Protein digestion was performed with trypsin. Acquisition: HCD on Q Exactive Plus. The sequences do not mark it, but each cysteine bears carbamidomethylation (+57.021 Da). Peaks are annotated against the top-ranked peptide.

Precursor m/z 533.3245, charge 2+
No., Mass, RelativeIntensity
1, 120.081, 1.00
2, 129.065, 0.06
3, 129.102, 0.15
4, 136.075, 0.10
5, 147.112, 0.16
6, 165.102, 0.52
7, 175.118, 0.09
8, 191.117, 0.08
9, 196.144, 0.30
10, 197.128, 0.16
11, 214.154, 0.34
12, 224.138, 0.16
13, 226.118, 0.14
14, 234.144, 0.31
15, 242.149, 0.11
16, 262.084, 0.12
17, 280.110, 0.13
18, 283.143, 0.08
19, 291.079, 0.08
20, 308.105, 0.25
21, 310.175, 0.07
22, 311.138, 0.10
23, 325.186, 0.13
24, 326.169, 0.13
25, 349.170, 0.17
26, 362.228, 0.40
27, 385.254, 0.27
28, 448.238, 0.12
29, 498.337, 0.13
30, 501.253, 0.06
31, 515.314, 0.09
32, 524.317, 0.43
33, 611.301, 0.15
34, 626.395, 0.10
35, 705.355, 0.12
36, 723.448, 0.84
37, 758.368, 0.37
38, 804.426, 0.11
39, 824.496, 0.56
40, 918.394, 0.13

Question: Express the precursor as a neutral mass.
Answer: First m/z − 1.00728, then × 2: 1064.634 Da.

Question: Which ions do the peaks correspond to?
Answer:
| m/z | ion |
|---|---|
| 175.12 | y(1) |
| 385.25 | y(3) |
| 498.34 | y(4) |
| 626.40 | y(5) |
| 723.45 | y(6) |
| 362.23 | y(6)++ |
| 824.50 | y(7) |
| 242.15 | b(2) |
| 224.14 | b(2)-H2O |
| 325.19 | b(3)-H2O |
| 326.17 | b(3)-NH3 |
| 214.15 | a(2) |
| 524.32 | p-H2O++ |
| 226.12 | int(PQ) |

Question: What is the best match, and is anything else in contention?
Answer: QITPQLPLR 99%
Likely co-fragmented peptide: FCFYVDSK, charge 2, m/z 533.24; its peaks: y(1) 147.11, y(2) 234.14, b(2) 308.11, y(3) 349.17, y(4) 448.24, y(5) 611.30, y(6) 758.37, y(7) 918.39